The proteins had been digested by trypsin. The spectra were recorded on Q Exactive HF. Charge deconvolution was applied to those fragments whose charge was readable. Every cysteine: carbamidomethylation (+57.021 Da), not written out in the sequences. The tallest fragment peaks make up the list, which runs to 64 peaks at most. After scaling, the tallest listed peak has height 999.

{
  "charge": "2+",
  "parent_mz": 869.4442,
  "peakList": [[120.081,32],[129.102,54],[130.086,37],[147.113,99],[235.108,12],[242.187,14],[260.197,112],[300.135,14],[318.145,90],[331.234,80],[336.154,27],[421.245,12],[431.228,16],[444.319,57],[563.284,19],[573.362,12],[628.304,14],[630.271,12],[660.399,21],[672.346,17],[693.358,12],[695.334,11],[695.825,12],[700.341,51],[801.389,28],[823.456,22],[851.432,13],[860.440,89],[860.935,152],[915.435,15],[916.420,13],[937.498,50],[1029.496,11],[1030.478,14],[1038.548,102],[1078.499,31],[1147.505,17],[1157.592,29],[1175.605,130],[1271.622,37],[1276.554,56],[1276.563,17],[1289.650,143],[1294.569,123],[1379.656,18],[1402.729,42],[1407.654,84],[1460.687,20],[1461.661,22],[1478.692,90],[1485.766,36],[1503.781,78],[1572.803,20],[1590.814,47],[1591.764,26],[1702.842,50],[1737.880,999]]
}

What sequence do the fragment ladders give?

The precursor appears at m/z 869.4442 with charge 2+; its neutral mass is 1736.874 Da.

y-ion series, C-terminus onward, starting at 19.018 (water plus a proton):
y1 147.113: +128.095 = K
y2 260.197: +113.084 = L/I
y3 331.234: +71.037 = A
y4 444.319: +113.085 = L/I
y5 573.362: +129.043 = E
y6 660.399: +87.037 = S
y7 823.456: +163.057 = Y
y8 937.498: +114.042 = N
y9 1038.548: +101.050 = T
y10 1175.605: +137.057 = H
y11 1289.650: +114.045 = N
y12 1402.729: +113.079 = L/I
y13 1503.781: +101.052 = T
y14 1590.814: +87.033 = S
Beyond the last y ion, up to the whole peptide (MH+): 147.07 = F

b ions, from the N-terminus, starting at a proton (1.007):
b2 235.108: +234.101 = maybe A + Y, or F + S, or H + P; order not shown
b3 336.154: +101.046 = T
b5 563.284: +227.130 = maybe A + R, or L/I + N, or Q + V; order not shown
b6 700.341: +137.057 = H
b7 801.389: +101.048 = T
b8 915.435: +114.046 = N
b9 1078.499: +163.064 = Y
b11 1294.569: +216.070 = maybe D + T, or E + S; order not shown
b12 1407.654: +113.085 = L/I
b13 1478.692: +71.038 = A
b14 1591.764: +113.072 = L/I
Mass difference, last b ion to MH+ minus H2O: 128.11 = K

Matched peptide: FSTLNHTNYSELALK. Calculated mass: 1736.873 Da. The mass differences alone cannot distinguish L from I.

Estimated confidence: very high
Peak annotations: 120.081 -> imm. F; 129.102 -> y1-H2O; 130.086 -> y1-NH3; 147.113 -> y1; 235.108 -> b2; 242.187 -> y2-H2O; 260.197 -> y2; 318.145 -> b3-H2O; 331.234 -> y3; 336.154 -> b3; 431.228 -> b4-H2O; 444.319 -> y4; 563.284 -> b5; 573.362 -> y5; 660.399 -> y6; 672.346 -> a6; 693.358 -> y12-NH3(2+); 695.825 -> b12-NH3(2+); 700.341 -> b6; 801.389 -> b7; 823.456 -> y7; 860.440 -> precursor-H2O(2+); 860.935 -> precursor-NH3(2+); 915.435 -> b8; 937.498 -> y8; 1038.548 -> y9; 1078.499 -> b9; 1157.592 -> y10-H2O; 1175.605 -> y10; 1276.563 -> b11-H2O; 1289.650 -> y11; 1294.569 -> b11; 1379.656 -> a12; 1402.729 -> y12; 1407.654 -> b12; 1460.687 -> b13-H2O; 1461.661 -> b13-NH3; 1478.692 -> b13; 1485.766 -> y13-H2O; 1503.781 -> y13; 1572.803 -> y14-H2O; 1590.814 -> y14; 1591.764 -> b14; 1737.880 -> precursor